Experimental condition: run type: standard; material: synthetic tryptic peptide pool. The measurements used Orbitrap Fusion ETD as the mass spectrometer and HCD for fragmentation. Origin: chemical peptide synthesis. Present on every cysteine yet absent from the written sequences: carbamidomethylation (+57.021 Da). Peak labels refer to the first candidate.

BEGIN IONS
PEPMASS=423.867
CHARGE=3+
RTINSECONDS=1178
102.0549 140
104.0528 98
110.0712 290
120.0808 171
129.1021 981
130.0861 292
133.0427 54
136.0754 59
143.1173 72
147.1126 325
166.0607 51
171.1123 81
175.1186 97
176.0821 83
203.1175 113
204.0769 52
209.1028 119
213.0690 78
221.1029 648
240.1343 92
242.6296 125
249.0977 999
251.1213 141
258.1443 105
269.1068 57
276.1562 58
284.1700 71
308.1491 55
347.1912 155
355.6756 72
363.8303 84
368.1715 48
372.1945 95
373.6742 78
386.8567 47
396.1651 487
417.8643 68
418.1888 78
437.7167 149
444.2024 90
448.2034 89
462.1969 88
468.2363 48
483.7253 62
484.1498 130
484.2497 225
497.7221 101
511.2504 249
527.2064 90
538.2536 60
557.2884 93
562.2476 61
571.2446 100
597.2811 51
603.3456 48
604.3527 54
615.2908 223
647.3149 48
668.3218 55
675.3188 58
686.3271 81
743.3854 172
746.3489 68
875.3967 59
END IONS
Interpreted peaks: y1 = 147.1126, y2 = 276.1562, y3 = 347.1912, y4 = 484.2497, y4^2 = 242.6296, y5 = 615.2908, y5^2 = 308.1491, y6 = 743.3854, y6^2 = 372.1945, y7^2 = 437.7167, y8^2 = 511.2504, y9^3 = 386.8567, b2 = 249.0977, b3 = 396.1651, b4 = 527.2064, b8^2 = 497.7221, b9^2 = 562.2476, y1-H2O = 129.1021, y1-NH3 = 130.0861, y2-H2O = 258.1443, y5-H2O = 597.2811, a2 = 221.1029, a3 = 368.1715, precursor-H2O^3 = 417.8643, precursor-NH3^3 = 418.1888, internal HA = 209.1028, internal MH = 269.1068, internal KMHA = 468.2363, internal FMKM = 538.2536, E immonium = 102.0549, M immonium = 104.0528, H immonium = 110.0712, F immonium = 120.0808
Rank 1: (pyro)-QHFMKMHAEK
Confidence: 99%
Formula: C56H84N16O14S2
Calculated mass: 1268.5794 Da
Backbone bonds with an ion: 9 of 9
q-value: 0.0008
Order not shown by the fragments: none